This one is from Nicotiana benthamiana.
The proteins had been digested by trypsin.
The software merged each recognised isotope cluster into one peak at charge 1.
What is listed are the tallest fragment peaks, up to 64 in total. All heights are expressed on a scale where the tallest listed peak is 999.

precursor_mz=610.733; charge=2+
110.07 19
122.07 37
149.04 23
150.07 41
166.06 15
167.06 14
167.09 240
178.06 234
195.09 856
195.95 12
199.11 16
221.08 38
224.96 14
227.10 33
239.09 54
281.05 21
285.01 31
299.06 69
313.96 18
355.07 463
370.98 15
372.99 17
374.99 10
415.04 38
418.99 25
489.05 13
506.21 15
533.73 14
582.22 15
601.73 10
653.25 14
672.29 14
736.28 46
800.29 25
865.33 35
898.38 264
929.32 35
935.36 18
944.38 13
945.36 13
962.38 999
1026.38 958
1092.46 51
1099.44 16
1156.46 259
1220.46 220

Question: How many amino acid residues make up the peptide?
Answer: Residues: 10.

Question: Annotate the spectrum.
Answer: 506.21 y(4), 653.25 y(5), 800.29 y(6), 929.32 y(7), 1026.38 y(8), 582.22 y(9)++, 195.09 b(2), 736.28 y(6)-CH4SO, 865.33 y(7)-CH4SO, 962.38 y(8)-CH4SO, 1099.44 y(9)-CH4SO, 167.09 a(2), 601.73 prec-H2O++, 1220.46 prec, 199.11 PE-CO internal, 227.10 PE internal, 110.07 H immonium

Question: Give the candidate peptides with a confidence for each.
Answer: GHPEM(ox)M(ox)NC(cam)GR - 99%